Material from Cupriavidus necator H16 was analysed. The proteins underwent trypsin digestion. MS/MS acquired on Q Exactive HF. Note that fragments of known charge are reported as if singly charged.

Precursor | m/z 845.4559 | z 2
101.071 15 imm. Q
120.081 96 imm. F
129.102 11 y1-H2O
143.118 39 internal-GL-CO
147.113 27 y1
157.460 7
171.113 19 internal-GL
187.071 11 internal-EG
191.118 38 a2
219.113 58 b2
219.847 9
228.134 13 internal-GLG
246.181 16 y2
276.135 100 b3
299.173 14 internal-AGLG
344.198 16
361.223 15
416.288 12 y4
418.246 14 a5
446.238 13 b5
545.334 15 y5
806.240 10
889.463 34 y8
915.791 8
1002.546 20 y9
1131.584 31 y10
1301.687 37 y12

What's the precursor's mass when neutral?
Result 1688.897 Da; calc: (m/z − 1.00728) × 2.

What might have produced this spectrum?
FAGLGIEISQEEGLVK
Conf.: 99%
Close rivals: none close